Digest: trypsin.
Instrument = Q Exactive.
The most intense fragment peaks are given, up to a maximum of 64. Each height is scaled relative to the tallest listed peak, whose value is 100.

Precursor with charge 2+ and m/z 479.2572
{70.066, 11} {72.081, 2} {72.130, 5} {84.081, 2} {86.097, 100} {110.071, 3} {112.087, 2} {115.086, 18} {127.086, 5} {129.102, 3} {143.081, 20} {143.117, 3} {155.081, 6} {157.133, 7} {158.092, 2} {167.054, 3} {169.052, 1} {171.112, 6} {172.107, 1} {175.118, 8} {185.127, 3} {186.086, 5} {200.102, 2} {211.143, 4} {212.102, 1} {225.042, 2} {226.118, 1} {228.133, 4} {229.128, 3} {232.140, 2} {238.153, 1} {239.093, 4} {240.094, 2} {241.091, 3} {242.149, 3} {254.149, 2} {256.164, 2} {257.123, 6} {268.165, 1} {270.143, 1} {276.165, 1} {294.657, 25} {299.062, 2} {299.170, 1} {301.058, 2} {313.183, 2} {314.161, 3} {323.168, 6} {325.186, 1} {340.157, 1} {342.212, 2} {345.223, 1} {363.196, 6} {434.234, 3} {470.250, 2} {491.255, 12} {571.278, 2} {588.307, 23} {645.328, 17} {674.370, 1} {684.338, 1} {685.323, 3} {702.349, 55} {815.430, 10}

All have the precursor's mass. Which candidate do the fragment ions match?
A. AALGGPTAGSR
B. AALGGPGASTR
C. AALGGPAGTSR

B; AALGGPGASTR. Matched b and y ions per candidate: 11 for A, 14 for B and 12 for C.

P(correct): 99%
Peak annotations: 86.10 -> immonium L/I, 702.35 -> y8, 294.66 -> y6++, 588.31 -> y6, 143.08 -> b2, 115.09 -> a2, 645.33 -> y7, 491.26 -> y5, 70.07 -> immonium P, 815.43 -> y9, 175.12 -> y1, 157.13 -> internal AL-CO, 323.17 -> y7++, 155.08 -> internal GP, 171.11 -> internal LG, 363.20 -> y3, 127.09 -> internal GP-CO, 228.13 -> internal LGG, 185.13 -> internal AL, 685.32 -> y8-NH3, 242.15 -> internal ALG, 434.23 -> y4, 143.12 -> internal LG-CO, 314.16 -> y7-H2O++, 256.16 -> b3, 158.09 -> y1-NH3, 571.28 -> y6-NH3, 112.09 -> immonium R-NH3, 470.25 -> parent-H2O++, 313.18 -> b4, 299.17 -> internal ALGG, 325.19 -> internal LGGP, 684.34 -> y8-H2O, 226.12 -> internal PGA, 212.10 -> internal GGP, 238.15 -> b3-H2O, 276.17 -> y2